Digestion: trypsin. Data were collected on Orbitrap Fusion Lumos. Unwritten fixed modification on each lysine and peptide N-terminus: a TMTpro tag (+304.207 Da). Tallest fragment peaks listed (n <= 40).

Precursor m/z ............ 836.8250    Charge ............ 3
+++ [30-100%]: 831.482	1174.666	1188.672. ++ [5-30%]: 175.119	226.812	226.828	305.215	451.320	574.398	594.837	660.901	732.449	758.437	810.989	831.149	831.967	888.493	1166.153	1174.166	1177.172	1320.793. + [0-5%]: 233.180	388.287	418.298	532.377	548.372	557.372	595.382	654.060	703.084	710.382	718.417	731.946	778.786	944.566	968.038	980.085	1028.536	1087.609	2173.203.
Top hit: LRPMTGLDKPVAAFLDR
Assignment confidence: 99%
Modifications: only the fixed ones; Explained intensity: 44%; Residues the ladder does not order: P3-L7, P10-A12, F14-D16
Annotated peaks: y1 175.119; cleaved tag 305.215; b1 418.298; b2-NH3 557.372; b2 574.398; b8^2 594.837; y9^2 660.901; y10^2 718.417; b9^2 810.989; precursor-NH3^3 831.149; precursor-NH3^3 isotope 831.482; y8 888.493; b12^2 944.566; y15^2 968.038; b13^2 980.085; b8 1188.672; y9 1320.793